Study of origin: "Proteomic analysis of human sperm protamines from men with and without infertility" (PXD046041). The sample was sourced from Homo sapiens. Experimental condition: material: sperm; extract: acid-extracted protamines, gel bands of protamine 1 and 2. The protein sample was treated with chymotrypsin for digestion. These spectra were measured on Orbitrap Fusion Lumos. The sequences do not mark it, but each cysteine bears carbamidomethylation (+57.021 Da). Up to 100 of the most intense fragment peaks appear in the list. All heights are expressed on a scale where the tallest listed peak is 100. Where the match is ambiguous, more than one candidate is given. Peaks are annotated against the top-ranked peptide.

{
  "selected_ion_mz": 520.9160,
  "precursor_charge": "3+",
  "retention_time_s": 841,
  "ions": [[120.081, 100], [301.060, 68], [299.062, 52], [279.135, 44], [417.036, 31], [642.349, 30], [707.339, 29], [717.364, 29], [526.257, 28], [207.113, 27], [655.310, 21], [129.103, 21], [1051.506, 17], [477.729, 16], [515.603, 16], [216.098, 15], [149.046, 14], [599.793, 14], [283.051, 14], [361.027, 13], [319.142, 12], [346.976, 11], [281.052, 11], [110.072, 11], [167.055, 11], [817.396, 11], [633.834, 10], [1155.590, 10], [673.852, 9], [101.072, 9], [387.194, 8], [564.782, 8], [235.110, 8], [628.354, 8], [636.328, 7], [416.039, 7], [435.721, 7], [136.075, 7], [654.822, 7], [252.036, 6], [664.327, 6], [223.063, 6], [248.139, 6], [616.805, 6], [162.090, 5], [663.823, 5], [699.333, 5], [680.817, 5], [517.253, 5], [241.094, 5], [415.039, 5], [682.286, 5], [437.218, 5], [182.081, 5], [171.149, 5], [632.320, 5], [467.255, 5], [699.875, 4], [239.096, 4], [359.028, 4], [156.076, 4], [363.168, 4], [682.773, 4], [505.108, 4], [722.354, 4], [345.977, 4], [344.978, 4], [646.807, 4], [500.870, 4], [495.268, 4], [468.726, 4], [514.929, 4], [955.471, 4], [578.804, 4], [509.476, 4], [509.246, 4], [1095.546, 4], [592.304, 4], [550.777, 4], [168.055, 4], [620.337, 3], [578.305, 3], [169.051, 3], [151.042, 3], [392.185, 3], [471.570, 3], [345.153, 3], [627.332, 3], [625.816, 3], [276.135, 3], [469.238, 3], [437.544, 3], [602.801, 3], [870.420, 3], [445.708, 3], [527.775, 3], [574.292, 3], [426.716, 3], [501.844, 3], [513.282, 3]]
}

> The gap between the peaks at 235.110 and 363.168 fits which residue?
Gap of 128.058 observed, consistent with residue mass 128.059 for glutamine (Q).

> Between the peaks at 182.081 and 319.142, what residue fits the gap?
The peaks are 137.061 apart, matching histidine (H) with residue mass 137.059.

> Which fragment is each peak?
120.08 [imm. F]; 707.34 [y12 2+]; 526.26 [y9 2+]; 207.11 [a2]; 655.31 [y11-NH3 2+]; 1051.51 [y9]; 477.73 [y8 2+]; 599.79 [y10 2+]; 319.14 [y2]; 110.07 [imm. H]; 817.40 [y7]; 101.07 [imm. Q]; 235.11 [b2]; 136.08 [imm. Y]; 664.33 [y11 2+ isotope]; 663.82 [y11 2+]; 182.08 [y1]; 632.32 [y5]; 363.17 [b3]; 392.19 [b7-H2O 2+]; 345.15 [b3-H2O]

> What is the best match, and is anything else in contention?
FSQFPHGQKGQHY (confidence 0.99)

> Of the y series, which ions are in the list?
y1, y2, y5, y7, y8, y9, y10, y11 and y12.

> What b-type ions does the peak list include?
b2 and b3.

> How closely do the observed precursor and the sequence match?
Calculated m/z 520.9163 implies an error of -0.5 ppm.